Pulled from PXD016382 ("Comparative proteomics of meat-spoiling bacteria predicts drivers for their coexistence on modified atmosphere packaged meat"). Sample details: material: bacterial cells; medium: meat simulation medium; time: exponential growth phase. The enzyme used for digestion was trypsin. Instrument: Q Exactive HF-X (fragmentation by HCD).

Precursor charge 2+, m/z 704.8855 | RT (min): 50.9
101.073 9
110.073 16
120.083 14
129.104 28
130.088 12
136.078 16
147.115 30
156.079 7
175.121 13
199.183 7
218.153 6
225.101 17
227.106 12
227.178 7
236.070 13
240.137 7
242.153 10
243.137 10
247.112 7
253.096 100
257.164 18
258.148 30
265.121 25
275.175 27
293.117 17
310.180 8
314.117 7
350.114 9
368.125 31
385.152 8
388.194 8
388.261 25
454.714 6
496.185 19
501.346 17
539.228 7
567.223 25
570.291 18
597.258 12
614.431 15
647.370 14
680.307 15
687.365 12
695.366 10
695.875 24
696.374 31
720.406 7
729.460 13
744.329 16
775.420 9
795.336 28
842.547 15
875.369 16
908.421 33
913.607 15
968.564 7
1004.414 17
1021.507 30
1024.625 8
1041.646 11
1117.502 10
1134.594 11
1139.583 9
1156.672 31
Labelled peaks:
253.096: b2
908.421: b8
1156.672: y10
368.125: b3
696.374: prec-NH3++
147.115: y1
258.148: y2-NH3
1021.507: b9
795.336: b7
129.104: y1-H2O
275.175: y2
567.223: b5
388.261: y3
695.875: prec-H2O++
496.185: b4
257.164: y2-H2O
225.101: a2
501.346: y4
110.073: imm H
842.547: y7
680.307: b6
614.431: y5
647.370: y11++
729.460: y6
130.088: y1-NH3
1134.594: b10
1041.646: y9
242.153: internal LQ
101.073: imm Q
350.114: b3-H2O
1024.625: y9-NH3
199.183: internal IL-CO
539.228: a5
227.178: internal IL
454.714: b8++
Hits:
* DHDQAIDILLQK - 99%
Theoretical neutral mass: 1407.7358 Da
Precursor error: +14.7 ppm
Backbone bonds with an ion: 11 of 11
Observed mass: 1407.756 Da
Probable second peptide in the scan: EYIEMFGDDYK (2+, m/z 705.31): b2 293.117, y2 310.180, y5 597.258, y6 744.329, y7 875.369, y8 1004.414, y9 1117.502